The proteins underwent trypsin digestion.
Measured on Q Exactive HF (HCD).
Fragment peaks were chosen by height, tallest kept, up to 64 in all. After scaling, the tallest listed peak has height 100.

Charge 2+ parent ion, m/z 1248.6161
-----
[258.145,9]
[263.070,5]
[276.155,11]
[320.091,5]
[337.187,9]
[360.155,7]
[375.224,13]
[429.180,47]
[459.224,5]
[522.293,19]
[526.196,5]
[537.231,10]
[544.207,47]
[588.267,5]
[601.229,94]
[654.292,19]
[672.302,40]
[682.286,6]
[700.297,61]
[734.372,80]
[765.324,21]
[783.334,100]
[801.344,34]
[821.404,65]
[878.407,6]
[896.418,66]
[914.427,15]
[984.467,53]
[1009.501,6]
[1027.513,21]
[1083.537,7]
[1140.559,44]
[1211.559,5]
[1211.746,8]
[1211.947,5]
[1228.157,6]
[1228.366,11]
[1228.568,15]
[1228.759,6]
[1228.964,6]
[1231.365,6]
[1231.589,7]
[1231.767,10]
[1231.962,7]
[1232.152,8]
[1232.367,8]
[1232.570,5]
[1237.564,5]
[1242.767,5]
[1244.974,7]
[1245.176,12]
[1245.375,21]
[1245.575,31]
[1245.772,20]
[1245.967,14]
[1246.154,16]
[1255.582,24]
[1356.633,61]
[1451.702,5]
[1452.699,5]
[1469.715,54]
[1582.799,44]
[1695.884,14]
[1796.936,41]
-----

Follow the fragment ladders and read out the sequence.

Precursor m/z = 1248.6161, charge = 2+, neutral mass = 2495.218 Da.

y ions: C-terminus first, starting mass water plus a proton (19.018):
y2 276.155: +257.137 = possibly E + K, or R + T
y3 375.224: +99.069 = V
y4 522.293: +147.069 = F
y6 734.372: +212.079 = possibly D + P
y7 821.404: +87.032 = S
y8 984.467: +163.063 = Y
y9 1083.537: +99.070 = V
y10 1140.559: +57.022 = G
y11 1255.582: +115.023 = D
y12 1356.633: +101.051 = T
y13 1469.715: +113.082 = L/I
y14 1582.799: +113.084 = L/I
y15 1695.884: +113.085 = L/I
y16 1796.936: +101.052 = T
Last y -> MH+ (whole peptide): 699.29 = unidentified residues

b series, read from the N-terminus, starting from a proton (1.007):
b? 429.180: +428.173 = unidentified residues
b? 544.207: +115.027 = D
b? 601.229: +57.022 = G
b? 700.297: +99.068 = V
b? 801.344: +101.047 = T
b? 914.427: +113.083 = L/I
b? 1027.513: +113.086 = L/I

Result: <428.173>DGVTLLLTDGVYS<212.079>FV<257.137>, incomplete where a mass is shown. L is written for L/I.

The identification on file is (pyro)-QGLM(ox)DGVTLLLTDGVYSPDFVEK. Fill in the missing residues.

(pyro)-QGLM(ox) accounts for the 428.173 gap (calc. 428.173).
PD accounts for the 212.079 gap (calc. 212.080).
EK accounts for the 257.137 gap (calc. 257.138).
Whole peptide: calculated 2495.214 Da, measured 2495.218.

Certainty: near certain, 99%
Identified fragments:
b(8)-H2O: 783.334
b(6): 601.229
y(6): 734.372
b(9)-H2O: 896.418
y(7): 821.404
y(12): 1356.633
b(7): 700.297
y(13): 1469.715
y(8): 984.467
b(5): 544.207
b(4): 429.180
y(10): 1140.559
y(14): 1582.799
y(16): 1796.936
a(7): 672.302
b(8): 801.344
y(11): 1255.582
b(10): 1027.513
y(4): 522.293
b(9): 914.427
y(15): 1695.884
y(3): 375.224
y(2): 276.155
b(6)-CH4SO: 537.231
y(2)-H2O: 258.145
y(9): 1083.537
internal PDF: 360.155
b(7)-H2O: 682.286
b(10)-H2O: 1009.501
internal M(ox)DG: 320.091
internal M(ox)D: 263.070
internal PDFVE: 588.267
y(11)-H2O: 1237.564
y(13)-NH3: 1452.699
y(13)-H2O: 1451.702
b(5)-H2O: 526.196
internal PDFV: 459.224